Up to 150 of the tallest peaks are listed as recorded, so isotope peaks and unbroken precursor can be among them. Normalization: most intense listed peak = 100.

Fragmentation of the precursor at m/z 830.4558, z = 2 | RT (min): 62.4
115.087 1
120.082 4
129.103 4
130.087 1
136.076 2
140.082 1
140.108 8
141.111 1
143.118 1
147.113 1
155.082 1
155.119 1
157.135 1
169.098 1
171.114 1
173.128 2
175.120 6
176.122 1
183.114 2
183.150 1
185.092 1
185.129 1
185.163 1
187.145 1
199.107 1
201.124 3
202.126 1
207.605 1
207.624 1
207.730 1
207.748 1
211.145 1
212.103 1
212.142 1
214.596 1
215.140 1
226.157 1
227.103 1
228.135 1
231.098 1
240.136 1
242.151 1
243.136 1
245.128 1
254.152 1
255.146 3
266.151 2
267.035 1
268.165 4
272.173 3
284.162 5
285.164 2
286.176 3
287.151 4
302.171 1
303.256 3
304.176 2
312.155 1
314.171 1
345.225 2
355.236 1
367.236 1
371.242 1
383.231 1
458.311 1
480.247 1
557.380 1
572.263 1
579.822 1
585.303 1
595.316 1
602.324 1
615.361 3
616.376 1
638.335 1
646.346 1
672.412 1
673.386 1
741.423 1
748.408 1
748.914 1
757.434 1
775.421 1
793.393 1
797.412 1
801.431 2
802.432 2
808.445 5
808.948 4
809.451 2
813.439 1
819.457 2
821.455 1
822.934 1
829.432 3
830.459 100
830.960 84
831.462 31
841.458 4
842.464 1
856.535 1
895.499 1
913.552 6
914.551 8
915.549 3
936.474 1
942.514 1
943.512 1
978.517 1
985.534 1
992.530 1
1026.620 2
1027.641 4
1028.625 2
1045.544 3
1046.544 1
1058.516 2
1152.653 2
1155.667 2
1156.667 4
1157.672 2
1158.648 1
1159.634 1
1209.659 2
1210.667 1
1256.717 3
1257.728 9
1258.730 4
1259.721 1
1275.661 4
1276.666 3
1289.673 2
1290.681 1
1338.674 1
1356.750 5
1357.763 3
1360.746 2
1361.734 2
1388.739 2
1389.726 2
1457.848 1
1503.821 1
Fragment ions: 175.120: y1, 272.173: y2, 371.242: y3, 615.361: y5, 841.458: y7, 942.514: y8, 1152.653: y10, 1209.659: y11, 1356.750: y12, 304.176: b2, 819.457: b7, 1045.544: b9, 1158.648: b10, 579.822: b10++, 1289.673: b11, 1388.739: b12, 255.146: y2-NH3, 748.408: y13-NH3++, 287.151: b2-NH3, 801.431: b7-H2O, 802.432: b7-NH3, 1360.746: a12, 821.455: p-H2O++, 830.459: p++, 268.165: internal GPL, 120.082: imm F, 176.122: y1 13C, 748.914: y13-NH3++ 13C, 830.960: p++ 13C, 831.462: p++ 13C2, 842.464: y7 13C, 1046.544: b9 13C, 1210.667: y11 13C, 1290.681: b11 13C, 1357.763: y12 13C
Peptide: FRFGPLTPELMVPR
Confidence: high, 99%
Competing matches: none close
Modifications: none; Theoretical neutral mass: 1658.8967 Da; Backbone bonds with an ion: 10 of 13; Protein's organism: Homo sapiens; Measured neutral mass: 1658.897 Da; Order not fixed by the main ion series: F1-R2, P5-L6, P8-E9

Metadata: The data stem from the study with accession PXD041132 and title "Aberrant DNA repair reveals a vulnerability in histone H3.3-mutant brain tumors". The sample derives from Homo sapiens. The study asks how pediatric glioma histone H3.3 mutations (K27M, G34R, G34V) affect histone modifications alongside aberrant DNA repair. U2OS cells expressing SNAP-tagged wild-type or mutant H3.3 were extracted, and histone bands were profiled for post-translational modifications by label-free LC-MS/MS, with solvent blanks included. Experimental condition: strain: U2OS; material: cells (histone gel bands from total extract). enzyme=trypsin. Acquisition details: instrument Q Exactive HF, fragmentation HCD.